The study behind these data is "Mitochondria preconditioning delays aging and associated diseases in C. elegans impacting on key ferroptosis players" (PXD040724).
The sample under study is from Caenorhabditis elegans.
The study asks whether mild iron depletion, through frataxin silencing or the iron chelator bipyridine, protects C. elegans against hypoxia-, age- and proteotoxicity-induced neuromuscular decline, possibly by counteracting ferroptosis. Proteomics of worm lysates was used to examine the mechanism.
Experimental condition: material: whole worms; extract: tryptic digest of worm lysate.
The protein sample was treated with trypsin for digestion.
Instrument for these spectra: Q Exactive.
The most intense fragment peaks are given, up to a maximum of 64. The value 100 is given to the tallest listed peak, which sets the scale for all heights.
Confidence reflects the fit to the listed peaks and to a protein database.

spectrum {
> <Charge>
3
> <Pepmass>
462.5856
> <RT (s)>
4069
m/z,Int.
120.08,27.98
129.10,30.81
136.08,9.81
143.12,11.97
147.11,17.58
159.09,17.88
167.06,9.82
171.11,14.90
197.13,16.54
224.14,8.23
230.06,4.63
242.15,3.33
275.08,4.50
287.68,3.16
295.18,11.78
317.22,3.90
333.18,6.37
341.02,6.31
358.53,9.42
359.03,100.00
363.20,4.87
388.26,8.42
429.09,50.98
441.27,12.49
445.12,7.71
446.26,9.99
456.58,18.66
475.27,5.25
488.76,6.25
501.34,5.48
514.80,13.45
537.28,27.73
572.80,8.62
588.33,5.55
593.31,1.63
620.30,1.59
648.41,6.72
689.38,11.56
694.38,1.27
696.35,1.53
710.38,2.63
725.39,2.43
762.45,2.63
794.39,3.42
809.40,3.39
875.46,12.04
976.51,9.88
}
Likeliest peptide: QLAPTWDKLGEK
Reliability: very high
Modifications: none
Precursor error: -0.1 ppm
Bonds covered: 9 of 11
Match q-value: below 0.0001
Protein match: Protein disulfide-isomerase 2 (pdi-2, Q17770)
Precursor neutral mass: 1384.735 Da
Interpreted peaks: y1-18 at 129.10 | y1 at 147.11 | immonium W at 159.09 | b2-18 at 224.14 | b2 at 242.15 | y5^2 at 287.68 | b3-18 at 295.18 | y3 at 333.18 | y9^3 at 358.53 | y4 at 446.26 | prec-18^3 at 456.58 | y8^2 at 488.76 | y9^2 at 537.28 | y10^2 at 572.80 | y6 at 689.38 | b7-18 at 794.39 | y7 at 875.46 | y8 at 976.51